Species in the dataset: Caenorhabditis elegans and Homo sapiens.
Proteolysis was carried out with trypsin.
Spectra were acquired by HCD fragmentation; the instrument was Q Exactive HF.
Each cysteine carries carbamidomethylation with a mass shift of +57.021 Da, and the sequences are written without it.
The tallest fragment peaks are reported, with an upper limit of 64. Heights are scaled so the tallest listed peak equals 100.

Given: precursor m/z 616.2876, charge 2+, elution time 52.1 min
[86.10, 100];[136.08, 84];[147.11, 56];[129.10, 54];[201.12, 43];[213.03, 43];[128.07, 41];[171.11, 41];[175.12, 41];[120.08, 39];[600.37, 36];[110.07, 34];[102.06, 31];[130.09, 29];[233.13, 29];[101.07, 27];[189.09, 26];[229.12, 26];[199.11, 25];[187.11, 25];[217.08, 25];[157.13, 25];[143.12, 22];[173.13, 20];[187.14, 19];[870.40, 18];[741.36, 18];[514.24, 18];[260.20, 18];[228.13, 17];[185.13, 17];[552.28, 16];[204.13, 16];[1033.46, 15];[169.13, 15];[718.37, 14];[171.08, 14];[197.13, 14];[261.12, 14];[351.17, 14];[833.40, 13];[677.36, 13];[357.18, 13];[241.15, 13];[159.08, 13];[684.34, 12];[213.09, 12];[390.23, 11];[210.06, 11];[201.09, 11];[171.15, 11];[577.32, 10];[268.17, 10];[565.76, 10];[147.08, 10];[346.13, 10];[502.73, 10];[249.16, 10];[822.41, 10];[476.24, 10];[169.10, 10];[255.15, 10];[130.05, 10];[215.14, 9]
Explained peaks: y1 at 147.11, y2 at 204.13, y3 at 351.17, y4 at 514.24, y6 at 684.34, y7 at 741.36, y8 at 870.40, y9 at 1033.46, y10^2 at 565.76, b2 at 199.11, y1-18 at 129.10, y1-17 at 130.09, y2-17 at 187.11, y7-64 at 677.36, a2 at 171.11, GGI internal at 228.13, EGGI internal at 357.18, immonium L/I at 86.10, immonium E at 102.06, immonium Y at 136.08
Proposed peptides:
#1 TPYEGGIYM(ox)GK, very strong
Formula: C55H82N12O18S
Monoisotopic mass: 1230.5591 Da
Error: +1.3 ppm
Share of listed intensity explained: 42%
Organism: Caenorhabditis elegans